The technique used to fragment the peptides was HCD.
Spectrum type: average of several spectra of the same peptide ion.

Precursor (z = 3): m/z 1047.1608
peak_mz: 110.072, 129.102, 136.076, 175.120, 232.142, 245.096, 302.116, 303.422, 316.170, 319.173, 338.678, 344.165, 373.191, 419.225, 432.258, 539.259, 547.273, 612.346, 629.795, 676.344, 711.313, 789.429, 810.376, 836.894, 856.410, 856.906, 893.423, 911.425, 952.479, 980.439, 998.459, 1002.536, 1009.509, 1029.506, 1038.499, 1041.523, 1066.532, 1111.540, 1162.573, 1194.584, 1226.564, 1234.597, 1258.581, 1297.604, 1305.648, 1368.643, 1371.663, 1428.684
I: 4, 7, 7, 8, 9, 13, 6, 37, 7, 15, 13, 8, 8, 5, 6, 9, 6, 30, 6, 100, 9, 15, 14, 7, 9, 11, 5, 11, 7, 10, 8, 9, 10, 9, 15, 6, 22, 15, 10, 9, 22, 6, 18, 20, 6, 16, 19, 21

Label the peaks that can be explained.
676.344 = y6, 612.346 = y6-CH4SO, 1226.564 = y11, 1066.532 = y10, 1428.684 = b15, 1297.604 = y12, 1371.663 = b14, 1258.581 = b13, 1368.643 = y13, 319.173 = y3, 789.429 = y7, 1111.540 = b12, 810.376 = b9, 338.678 = y6(2+), 245.096 = int. PM(ox), 911.425 = b10, 856.906 = y16(2+)+i, 1009.509 = y9, 1162.573 = y11-CH4SO, 980.439 = b11-H2O, 539.259 = b6, 1002.536 = y10-CH4SO, 856.410 = y16(2+), 1194.584 = b13-CH4SO, 711.313 = b8, 232.142 = y2, 175.120 = y1, 998.459 = b11, 344.165 = int. PM(ox)V, 836.894 = b17(2+), 136.076 = immonium Y, 629.795 = b13(2+), 302.116 = int. GPM(ox), 547.273 = b12-H2O(2+), 432.258 = y4, 893.423 = b10-H2O, 110.072 = immonium H

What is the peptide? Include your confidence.
HSTGGVGDVTSLM(ox)LGPM(ox)VAAC(cam)GGYIPM(ox)ISGR
Assignment confidence: very high